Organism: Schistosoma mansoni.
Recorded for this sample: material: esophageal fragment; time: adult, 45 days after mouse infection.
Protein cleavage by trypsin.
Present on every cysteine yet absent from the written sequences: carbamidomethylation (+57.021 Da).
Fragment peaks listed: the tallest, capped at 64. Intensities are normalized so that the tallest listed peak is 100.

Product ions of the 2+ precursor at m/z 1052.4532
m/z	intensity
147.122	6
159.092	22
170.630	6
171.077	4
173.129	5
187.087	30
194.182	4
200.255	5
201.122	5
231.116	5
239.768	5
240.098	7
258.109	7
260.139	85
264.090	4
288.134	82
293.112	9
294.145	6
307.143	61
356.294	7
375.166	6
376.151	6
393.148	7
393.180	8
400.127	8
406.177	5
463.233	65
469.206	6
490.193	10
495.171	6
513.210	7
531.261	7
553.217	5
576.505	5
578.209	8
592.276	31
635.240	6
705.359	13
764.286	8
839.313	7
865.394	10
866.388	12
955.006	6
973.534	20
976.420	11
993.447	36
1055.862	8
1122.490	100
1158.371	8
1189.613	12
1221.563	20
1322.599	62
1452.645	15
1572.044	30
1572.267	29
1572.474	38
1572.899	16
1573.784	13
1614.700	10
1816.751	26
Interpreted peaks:
- 159.092: immonium W
- 173.129: internal-TV-CO
- 201.122: internal-TV
- 240.098: internal-EQ-H2O
- 258.109: internal-EQ
- 260.139: a2
- 288.134: b2
- 293.112: internal-YE
- 307.143: y2
- 375.166: b3
- 463.233: y4
- 490.193: b4
- 495.171: internal-SDYE
- 592.276: y5
- 635.240: b5-H2O
- 705.359: y6
- 764.286: b6-H2O
- 865.394: y7
- 976.420: y8-NH3
- 993.447: y8
- 1122.490: y9
- 1221.563: y10
- 1322.599: y11
- 1614.700: y13
Putative peptide: TWSDYETVEQCLEGVCK (confidence 99%)
Modified residues: only the fixed ones | Molecular formula: C89H134N22O33S2 | Precursor error: -0.3 ppm | Matched intensity: 63% | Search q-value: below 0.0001 | Protein: Enhancer of rudimentary homolog (G4VJD9) | Location: 19-35 | Organism: Schistosoma mansoni | Residues whose order the peaks leave open: T1-W2, Y5-E6, G14-V15, C16-K17